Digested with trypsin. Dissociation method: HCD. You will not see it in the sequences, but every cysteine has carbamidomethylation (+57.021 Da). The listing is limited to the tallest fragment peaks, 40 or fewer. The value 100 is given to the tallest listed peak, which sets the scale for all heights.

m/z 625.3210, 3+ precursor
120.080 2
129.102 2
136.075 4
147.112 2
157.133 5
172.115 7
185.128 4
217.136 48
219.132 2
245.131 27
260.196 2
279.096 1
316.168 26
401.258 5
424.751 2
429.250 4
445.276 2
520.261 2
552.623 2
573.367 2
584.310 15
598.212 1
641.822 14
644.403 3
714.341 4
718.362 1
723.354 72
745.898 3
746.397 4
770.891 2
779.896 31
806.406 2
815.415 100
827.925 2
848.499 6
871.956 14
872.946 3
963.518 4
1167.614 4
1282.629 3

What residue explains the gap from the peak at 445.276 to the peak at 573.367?
Taking the difference yields 128.091, in agreement with lysine (K), residue mass 128.095.

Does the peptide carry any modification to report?
No, nothing to report.

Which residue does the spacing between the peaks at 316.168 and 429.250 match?
The residue matching the gap of 113.082 is leucine or isoleucine (L/I), residue mass 113.084.

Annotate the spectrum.
815.415 = y15++, 723.354 = y13++, 217.136 = a2+, 779.896 = y14++, 245.131 = b2+, 316.168 = b3+, 584.310 = y11++, 641.822 = y12++, 871.956 = y16++, 848.499 = y8+, 401.258 = a4+, 157.133 = int LA-CO, 963.518 = y9+, 136.075 = Y immonium, 714.341 = y13-H2O++, 429.250 = b4+, 1167.614 = y11+, 185.128 = int LA, 1282.629 = y12+, 644.403 = y6+, 445.276 = y4+, 147.112 = y1+, 424.751 = y8++, 129.102 = y1-H2O+, 770.891 = y14-H2O++, 260.196 = y2+, 120.080 = F immonium, 573.367 = y5+, 806.406 = y15-H2O++, 279.096 = int YD

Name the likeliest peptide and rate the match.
{"MLAIYDGFDGFAKGQIK": 0.99}

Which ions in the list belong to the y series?
y1, y2, y4, y5, y6, y8, y9, y11, y12, y13, y14, y15 and y16.

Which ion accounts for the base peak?
The ion observed at m/z 815.415 is y15++. It represents the last 15 residues (AIYDGFDGFAKGQIK), charge 2+.

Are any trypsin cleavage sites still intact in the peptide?
After K13; 1 in total.

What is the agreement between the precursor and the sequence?
m/z calculated: 625.3221. Resulting error: -1.7 ppm.